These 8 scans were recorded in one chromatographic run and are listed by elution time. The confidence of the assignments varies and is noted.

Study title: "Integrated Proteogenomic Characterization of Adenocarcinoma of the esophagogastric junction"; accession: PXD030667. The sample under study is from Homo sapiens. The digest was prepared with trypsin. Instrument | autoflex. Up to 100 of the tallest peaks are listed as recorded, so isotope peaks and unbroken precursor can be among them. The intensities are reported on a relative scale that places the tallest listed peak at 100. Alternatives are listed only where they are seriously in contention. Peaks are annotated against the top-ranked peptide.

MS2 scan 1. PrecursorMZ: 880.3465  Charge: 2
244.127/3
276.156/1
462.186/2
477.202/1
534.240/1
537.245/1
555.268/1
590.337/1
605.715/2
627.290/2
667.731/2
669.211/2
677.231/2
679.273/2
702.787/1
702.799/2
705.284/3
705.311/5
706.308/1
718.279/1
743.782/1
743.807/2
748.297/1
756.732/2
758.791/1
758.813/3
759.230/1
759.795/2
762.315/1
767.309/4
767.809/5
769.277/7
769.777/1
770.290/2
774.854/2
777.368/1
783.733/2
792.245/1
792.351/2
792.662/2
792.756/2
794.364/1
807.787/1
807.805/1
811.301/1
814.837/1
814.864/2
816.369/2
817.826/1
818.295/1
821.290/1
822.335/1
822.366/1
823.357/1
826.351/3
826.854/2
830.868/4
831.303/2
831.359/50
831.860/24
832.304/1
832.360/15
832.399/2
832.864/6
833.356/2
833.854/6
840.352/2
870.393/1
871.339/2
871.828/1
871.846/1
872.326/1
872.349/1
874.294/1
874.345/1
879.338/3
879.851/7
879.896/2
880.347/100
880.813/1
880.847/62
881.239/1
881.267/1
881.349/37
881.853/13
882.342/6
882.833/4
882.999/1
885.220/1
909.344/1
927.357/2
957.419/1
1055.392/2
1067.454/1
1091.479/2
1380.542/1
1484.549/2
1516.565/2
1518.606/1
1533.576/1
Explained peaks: 244.127 (b2); 276.156 (y2); 534.240 (y4); 537.245 (y9-H2O^2); 669.211 (b5); 705.311 (y6); 706.308 (y6 isotope); 758.791 (y12^2); 767.309 (y13-H3PO4^2); 767.809 (y13-H3PO4^2 isotope); 807.787 (y13-NH3^2); 831.359 (parent-H3PO4^2); 831.860 (parent-H3PO4^2 isotope); 832.360 (parent-H3PO4^2 2nd isotope); 832.864 (parent-H3PO4^2 3rd isotope); 871.339 (parent-H2O^2); 871.828 (parent-NH3^2); 871.846 (parent-H2O^2 isotope); 872.326 (parent-NH3^2 isotope); 872.349 (parent-H2O^2 2nd isotope); 880.347 (parent^2); 880.847 (parent^2 isotope); 881.349 (parent^2 2nd isotope); 881.853 (parent^2 3rd isotope); 957.419 (b8-H3PO4); 1055.392 (b8); 1091.479 (y9); 1484.549 (b12); 1516.565 (y12)
Candidate sequences:
* KDS[Phospho]EEEKEGNEEEK [fairly confident]
Mods: phosphorylation on S3
Cleavages seen: 5 of 13
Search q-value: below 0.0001

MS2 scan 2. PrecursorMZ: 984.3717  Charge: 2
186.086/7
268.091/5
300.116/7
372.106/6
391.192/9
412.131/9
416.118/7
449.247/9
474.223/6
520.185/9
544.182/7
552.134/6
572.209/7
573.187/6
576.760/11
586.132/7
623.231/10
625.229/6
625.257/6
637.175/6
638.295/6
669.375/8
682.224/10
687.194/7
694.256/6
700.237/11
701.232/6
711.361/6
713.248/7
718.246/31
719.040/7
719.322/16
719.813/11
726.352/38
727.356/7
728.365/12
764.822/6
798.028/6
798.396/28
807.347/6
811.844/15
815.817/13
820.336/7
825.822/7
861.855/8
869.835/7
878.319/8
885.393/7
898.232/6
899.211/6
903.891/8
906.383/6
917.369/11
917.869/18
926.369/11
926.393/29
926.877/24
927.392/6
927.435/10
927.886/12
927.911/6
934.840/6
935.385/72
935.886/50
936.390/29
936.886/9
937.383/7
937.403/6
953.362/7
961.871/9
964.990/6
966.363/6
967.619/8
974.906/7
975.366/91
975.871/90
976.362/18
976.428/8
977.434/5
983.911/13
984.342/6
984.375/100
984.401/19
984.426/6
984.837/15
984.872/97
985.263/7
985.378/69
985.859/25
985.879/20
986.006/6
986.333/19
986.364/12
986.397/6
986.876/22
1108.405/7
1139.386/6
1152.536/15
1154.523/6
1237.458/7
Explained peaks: 300.116 (b3-H2O); 391.192 (y3); 474.223 (y4-H2O); 520.185 (b5); 576.760 (y10^2); 687.194 (b6); 718.246 (b7-H3PO4); 719.322 (y13-H3PO4^2); 726.352 (y6); 727.356 (y6 isotope); 820.336 (y15-H3PO4^2); 825.822 (y14^2); 935.385 (parent-H3PO4^2); 935.886 (parent-H3PO4^2 isotope); 936.390 (parent-H3PO4^2 2nd isotope); 936.886 (parent-H3PO4^2 3rd isotope); 975.366 (parent-H2O^2); 975.871 (parent-H2O^2 isotope); 984.375 (parent^2); 1152.536 (y10)
Candidate sequences:
* ETSDSS[Phospho]EPEEAPHTTDR [leaning]
* ETSDS[Phospho]SEPEEAPHTTDR [doubtful]
The doubt is over which residue is modified.

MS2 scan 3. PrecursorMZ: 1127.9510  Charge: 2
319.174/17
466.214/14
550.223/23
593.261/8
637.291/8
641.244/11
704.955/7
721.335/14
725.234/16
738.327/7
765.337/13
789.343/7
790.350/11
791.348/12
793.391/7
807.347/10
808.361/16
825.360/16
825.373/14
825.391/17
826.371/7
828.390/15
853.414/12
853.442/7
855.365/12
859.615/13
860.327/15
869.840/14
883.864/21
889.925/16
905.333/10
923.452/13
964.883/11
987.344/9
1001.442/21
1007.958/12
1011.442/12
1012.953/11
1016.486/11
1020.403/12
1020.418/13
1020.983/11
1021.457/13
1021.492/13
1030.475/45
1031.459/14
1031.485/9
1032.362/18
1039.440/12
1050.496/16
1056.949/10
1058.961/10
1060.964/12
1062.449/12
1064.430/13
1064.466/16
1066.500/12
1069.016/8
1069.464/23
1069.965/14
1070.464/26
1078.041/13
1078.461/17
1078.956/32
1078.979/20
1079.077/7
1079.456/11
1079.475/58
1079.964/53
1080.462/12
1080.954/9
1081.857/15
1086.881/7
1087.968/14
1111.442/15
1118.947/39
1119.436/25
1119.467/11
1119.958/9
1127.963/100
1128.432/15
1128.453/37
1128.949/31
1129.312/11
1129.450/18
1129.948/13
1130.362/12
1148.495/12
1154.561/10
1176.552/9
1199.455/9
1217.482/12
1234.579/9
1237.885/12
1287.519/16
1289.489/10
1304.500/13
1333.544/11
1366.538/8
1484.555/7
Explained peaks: 319.174 (y3); 637.291 (b6-H2O); 738.327 (b7-H2O); 825.373 (b8-H3PO4); 826.371 (b8-H3PO4 isotope); 853.414 (y8); 860.327 (y15-H2O^2); 905.333 (b8-H2O); 1020.403 (b9); 1020.418 (y9); 1050.496 (y10-H3PO4); 1078.979 (parent-H3PO4^2); 1118.947 (parent-H2O^2); 1119.467 (parent-NH3^2); 1127.963 (parent^2); 1148.495 (y10); 1217.482 (b11-H2O); 1234.579 (y12-H3PO4); 1304.500 (b12-H3PO4)
Candidate sequences:
* ESLSTHTS[Phospho]PSQS[Phospho]PNSVHGSR [tentative]
* ESLSTHT[Phospho]SPSQS[Phospho]PNSVHGSR [doubtful]
* ESLST[Phospho]HTSPSQS[Phospho]PNSVHGSR [doubtful]
* ESLS[Phospho]THTSPSQS[Phospho]PNSVHGSR [doubtful]
The doubt is over which residue is modified.

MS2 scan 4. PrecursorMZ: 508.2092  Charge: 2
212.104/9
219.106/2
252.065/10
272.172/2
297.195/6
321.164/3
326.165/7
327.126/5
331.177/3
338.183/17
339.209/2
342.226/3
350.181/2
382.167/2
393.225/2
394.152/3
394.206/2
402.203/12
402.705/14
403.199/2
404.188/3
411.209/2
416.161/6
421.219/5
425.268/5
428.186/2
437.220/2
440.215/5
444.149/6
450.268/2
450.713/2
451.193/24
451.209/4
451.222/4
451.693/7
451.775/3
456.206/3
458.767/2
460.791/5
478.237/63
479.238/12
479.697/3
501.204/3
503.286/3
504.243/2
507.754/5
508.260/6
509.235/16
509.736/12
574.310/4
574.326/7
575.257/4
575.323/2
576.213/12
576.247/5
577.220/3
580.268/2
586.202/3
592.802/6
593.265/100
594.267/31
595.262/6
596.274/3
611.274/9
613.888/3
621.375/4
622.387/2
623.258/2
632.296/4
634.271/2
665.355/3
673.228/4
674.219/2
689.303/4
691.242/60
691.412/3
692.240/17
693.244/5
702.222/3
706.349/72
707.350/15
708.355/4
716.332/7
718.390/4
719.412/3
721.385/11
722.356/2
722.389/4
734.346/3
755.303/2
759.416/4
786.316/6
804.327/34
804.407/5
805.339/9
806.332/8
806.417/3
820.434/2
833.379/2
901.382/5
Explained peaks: 212.104 (b3); 338.183 (y2); 394.152 (y6-NH3^2); 402.203 (y7-H3PO4^2); 421.219 (y3-H3PO4); 440.215 (b5); 451.193 (y7^2); 451.693 (y7^2 isotope); 478.237 (y4-H3PO4); 479.238 (y4-H3PO4 isotope); 479.697 (y8^2); 576.213 (y4); 577.220 (y4 isotope); 580.268 (b7-H3PO4); 593.265 (y5-H3PO4); 594.267 (y5-H3PO4 isotope); 673.228 (y5-H2O); 674.219 (y5-NH3); 691.242 (y5); 692.240 (y5 isotope); 693.244 (y5 2nd isotope); 706.349 (y6-H3PO4); 707.350 (y6-H3PO4 isotope); 708.355 (y6-H3PO4 2nd isotope); 786.316 (y6-H2O); 804.327 (y6); 901.382 (y7)
Candidate sequences:
* GGPLDGT[Phospho]YR [confident]
Mods: phosphorylation on T7
Cleavages seen: 6 of 8
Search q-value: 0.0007

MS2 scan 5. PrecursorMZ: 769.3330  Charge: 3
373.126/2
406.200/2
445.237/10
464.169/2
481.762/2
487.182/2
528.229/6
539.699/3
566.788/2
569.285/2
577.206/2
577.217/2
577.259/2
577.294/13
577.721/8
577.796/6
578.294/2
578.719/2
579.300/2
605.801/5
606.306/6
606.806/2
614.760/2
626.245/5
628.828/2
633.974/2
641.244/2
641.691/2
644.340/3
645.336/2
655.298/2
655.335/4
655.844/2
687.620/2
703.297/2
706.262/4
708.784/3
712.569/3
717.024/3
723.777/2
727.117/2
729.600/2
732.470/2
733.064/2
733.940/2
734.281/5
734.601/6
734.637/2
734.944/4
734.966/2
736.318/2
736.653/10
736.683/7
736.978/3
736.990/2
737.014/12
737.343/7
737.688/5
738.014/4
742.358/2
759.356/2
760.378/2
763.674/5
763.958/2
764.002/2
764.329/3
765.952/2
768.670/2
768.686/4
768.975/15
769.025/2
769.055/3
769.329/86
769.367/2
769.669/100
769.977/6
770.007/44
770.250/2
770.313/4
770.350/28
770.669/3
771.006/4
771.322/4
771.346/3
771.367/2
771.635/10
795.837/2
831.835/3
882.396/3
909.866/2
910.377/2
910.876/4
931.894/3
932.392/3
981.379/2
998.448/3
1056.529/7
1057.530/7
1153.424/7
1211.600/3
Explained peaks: 445.237 (y4); 528.229 (b10-H3PO4^2); 539.699 (b9-H2O^2); 577.217 (b10^2); 577.294 (y11^2); 577.796 (y11^2 isotope); 578.294 (y11^2 2nd isotope); 605.801 (y12^2); 606.306 (y12^2 isotope); 606.806 (y12^2 2nd isotope); 644.340 (y6); 655.335 (y13^2); 708.784 (b13-H2O^2); 736.683 (parent-H3PO4^3); 737.014 (parent-H3PO4^3 isotope); 737.343 (parent-H3PO4^3 2nd isotope); 759.356 (y7); 763.674 (parent-NH3^3); 764.002 (parent-NH3^3 isotope); 831.835 (b15^2); 882.396 (b17-H3PO4^2); 998.448 (b9-H3PO4); 1056.529 (y10); 1057.530 (y10 isotope); 1153.424 (b10)
Candidate sequences:
* [Gln->pyro-Glu]-QLS[Phospho]HDHESVGPPSLDAQPNSK [leaning]
* [Gln->pyro-Glu]-QLSHDHES[Phospho]VGPPSLDAQPNSK [doubtful]
The doubt is over which residue is modified.

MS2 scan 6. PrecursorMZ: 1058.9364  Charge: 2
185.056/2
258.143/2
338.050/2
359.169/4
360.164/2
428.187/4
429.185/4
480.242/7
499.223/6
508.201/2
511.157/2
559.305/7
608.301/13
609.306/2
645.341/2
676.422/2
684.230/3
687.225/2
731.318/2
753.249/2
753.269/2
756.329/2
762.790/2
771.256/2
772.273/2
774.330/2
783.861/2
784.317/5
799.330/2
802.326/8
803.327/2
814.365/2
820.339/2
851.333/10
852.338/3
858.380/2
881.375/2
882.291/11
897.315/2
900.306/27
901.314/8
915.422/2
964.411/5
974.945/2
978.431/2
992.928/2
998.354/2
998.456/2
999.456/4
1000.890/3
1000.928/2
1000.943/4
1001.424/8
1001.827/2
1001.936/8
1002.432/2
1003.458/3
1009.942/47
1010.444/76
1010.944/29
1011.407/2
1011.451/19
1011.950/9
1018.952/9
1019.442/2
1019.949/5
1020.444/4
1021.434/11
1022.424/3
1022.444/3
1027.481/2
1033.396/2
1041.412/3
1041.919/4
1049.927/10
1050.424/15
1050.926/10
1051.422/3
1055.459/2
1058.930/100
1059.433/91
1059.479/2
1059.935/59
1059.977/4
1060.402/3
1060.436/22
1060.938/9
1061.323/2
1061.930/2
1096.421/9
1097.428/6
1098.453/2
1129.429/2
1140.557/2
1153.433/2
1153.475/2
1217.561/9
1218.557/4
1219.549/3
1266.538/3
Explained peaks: 258.143 (y2-H2O); 359.169 (b3); 428.187 (b4-H3PO4); 480.242 (y4); 499.223 (b5-H3PO4); 608.301 (y5); 609.306 (y5 isotope); 684.230 (b6); 753.249 (b7-H2O); 771.256 (b7); 802.326 (b8-H3PO4); 803.327 (b8-H3PO4 isotope); 851.333 (y6); 852.338 (y6 isotope); 882.291 (b8-H2O); 900.306 (b8); 901.314 (b8 isotope); 964.411 (y7); 998.456 (b10-H3PO4); 1009.942 (parent-H3PO4^2); 1010.444 (parent-H3PO4^2 isotope); 1010.944 (parent-H3PO4^2 2nd isotope); 1011.451 (parent-H3PO4^2 3rd isotope); 1021.434 (y8); 1022.444 (y8 isotope); 1049.927 (parent-H2O^2); 1050.424 (parent-NH3^2); 1050.926 (parent-NH3^2 isotope); 1051.422 (parent-NH3^2 2nd isotope); 1055.459 (b11-H3PO4); 1058.930 (parent^2); 1059.433 (parent^2 isotope); 1059.935 (parent^2 2nd isotope); 1060.436 (parent^2 3rd isotope); 1096.421 (b10); 1097.428 (b10 isotope); 1153.433 (b11); 1217.561 (y10); 1218.557 (y10 isotope); 1266.538 (b12)
Candidate sequences:
* RSDS[Phospho]ASSEPVGIY[Phospho]QGFEK [fairly confident]
* RSDSAS[Phospho]SEPVGIY[Phospho]QGFEK [doubtful]
The doubt is over which residue is modified.
Mods: phosphorylation on S4 and phosphorylation on Y13
Cleavages seen: 9 of 17
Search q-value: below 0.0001

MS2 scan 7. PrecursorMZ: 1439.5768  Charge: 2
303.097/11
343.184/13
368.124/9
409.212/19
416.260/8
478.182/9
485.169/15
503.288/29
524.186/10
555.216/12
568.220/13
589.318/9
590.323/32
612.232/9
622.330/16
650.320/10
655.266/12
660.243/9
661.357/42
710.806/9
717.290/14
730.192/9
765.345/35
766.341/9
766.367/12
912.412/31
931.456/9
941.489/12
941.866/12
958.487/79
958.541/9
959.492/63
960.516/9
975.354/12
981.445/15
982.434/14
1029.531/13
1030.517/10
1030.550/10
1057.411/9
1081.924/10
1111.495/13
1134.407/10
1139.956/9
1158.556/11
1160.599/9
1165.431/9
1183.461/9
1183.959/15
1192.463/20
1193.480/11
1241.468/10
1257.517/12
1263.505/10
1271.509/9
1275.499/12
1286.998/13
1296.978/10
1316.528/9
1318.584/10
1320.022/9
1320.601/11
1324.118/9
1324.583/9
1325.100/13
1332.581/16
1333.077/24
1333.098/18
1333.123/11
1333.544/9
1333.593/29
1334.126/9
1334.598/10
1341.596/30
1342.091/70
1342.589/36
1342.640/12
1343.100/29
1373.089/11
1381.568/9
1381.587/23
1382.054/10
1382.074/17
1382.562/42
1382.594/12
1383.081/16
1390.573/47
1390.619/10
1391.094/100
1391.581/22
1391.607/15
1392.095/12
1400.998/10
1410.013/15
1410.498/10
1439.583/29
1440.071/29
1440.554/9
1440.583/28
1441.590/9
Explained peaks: 416.260 (y4); 503.288 (y5); 590.323 (y6); 622.330 (a6); 650.320 (b6); 661.357 (y7); 765.345 (b7); 912.412 (b8); 958.487 (y10); 959.492 (y10 isotope); 975.354 (y18-NH3^2); 981.445 (b9-H3PO4); 1029.531 (y11); 1057.411 (y19^2); 1158.556 (y12); 1183.461 (y21^2); 1183.959 (y21^2 isotope); 1390.573 (parent-H3PO4^2)
Candidate sequences:
* VIGQDHDFS[Phospho]ESS[Phospho]EEEAPAEASSGALR [tentative]
* VIGQDHDFS[Phospho]ES[Phospho]SEEEAPAEASSGALR [doubtful]
* VIGQDHDFSES[Phospho]S[Phospho]EEEAPAEASSGALR [doubtful]
The doubt is over which residue is modified.

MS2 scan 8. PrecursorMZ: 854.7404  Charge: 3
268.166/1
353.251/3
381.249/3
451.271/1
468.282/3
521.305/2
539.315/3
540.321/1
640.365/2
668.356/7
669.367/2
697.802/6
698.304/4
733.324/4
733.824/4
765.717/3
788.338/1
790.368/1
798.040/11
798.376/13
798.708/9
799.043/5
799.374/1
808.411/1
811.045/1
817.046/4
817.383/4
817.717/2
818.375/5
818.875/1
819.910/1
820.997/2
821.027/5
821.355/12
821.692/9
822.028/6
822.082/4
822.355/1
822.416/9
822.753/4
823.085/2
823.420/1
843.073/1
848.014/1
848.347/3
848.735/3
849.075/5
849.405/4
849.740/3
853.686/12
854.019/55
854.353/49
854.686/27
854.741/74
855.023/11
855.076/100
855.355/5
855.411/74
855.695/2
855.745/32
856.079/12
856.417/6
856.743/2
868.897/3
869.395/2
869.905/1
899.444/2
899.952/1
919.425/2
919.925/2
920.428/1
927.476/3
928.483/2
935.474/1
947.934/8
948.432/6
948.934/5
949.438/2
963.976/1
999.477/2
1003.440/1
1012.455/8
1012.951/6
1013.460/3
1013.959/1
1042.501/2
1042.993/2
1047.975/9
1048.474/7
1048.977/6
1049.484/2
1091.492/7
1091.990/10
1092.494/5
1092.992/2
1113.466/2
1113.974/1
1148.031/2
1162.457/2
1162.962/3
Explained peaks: 268.166 (b3); 353.251 (a4); 381.249 (b4); 468.282 (b5); 521.305 (b6-H2O); 539.315 (b6); 540.321 (b6 isotope); 640.365 (a7); 668.356 (b7); 697.802 (y12^2); 698.304 (y12^2 isotope); 733.324 (y13^2); 733.824 (y13^2 isotope); 798.040 (y23^3); 798.376 (y23^3 isotope); 798.708 (y23^3 2nd isotope); 799.043 (y23^3 3rd isotope); 808.411 (b9-H2O); 817.046 (y24^3); 817.383 (y24^3 isotope); 817.717 (y24^3 2nd isotope); 818.375 (y15^2); 818.875 (y15^2 isotope); 819.910 (y16-H3PO4^2); 822.082 (parent-H3PO4^3); 822.416 (parent-H3PO4^3 isotope); 822.753 (parent-H3PO4^3 2nd isotope); 823.085 (parent-H3PO4^3 3rd isotope); 848.735 (parent-H2O^3); 849.075 (parent-H2O^3 isotope); 849.405 (parent-H2O^3 2nd isotope); 849.740 (parent-H2O^3 3rd isotope); 854.741 (parent^3); 855.076 (parent^3 isotope); 855.411 (parent^3 2nd isotope); 855.745 (parent^3 3rd isotope); 868.897 (y16^2); 869.395 (y16^2 isotope); 919.425 (y17^2); 919.925 (y17^2 isotope); 920.428 (y17^2 2nd isotope); 927.476 (b10); 928.483 (b10 isotope); 947.934 (y18^2); 948.432 (y18^2 isotope); 948.934 (y18^2 2nd isotope); 949.438 (y18^2 3rd isotope); 1003.440 (y19-H2O^2); 1012.455 (y19^2); 1012.951 (y19^2 isotope); 1013.460 (y19^2 2nd isotope); 1013.959 (y19^2 3rd isotope); 1042.501 (y21-H3PO4^2); 1047.975 (y20^2); 1048.474 (y20^2 isotope); 1048.977 (y20^2 2nd isotope); 1049.484 (y20^2 3rd isotope); 1091.492 (y21^2); 1091.990 (y21^2 isotope); 1092.494 (y21^2 2nd isotope); 1092.992 (y21^2 3rd isotope); 1148.031 (y22^2)
Candidate sequences:
* LGPLSAEGTTGLAPAGQTSEES[Phospho]RPR [tentative]
* LGPLSAEGTTGLAPAGQTS[Phospho]EESRPR [tentative]
* LGPLSAEGTTGLAPAGQT[Phospho]SEESRPR [doubtful]
The doubt is over which residue is modified.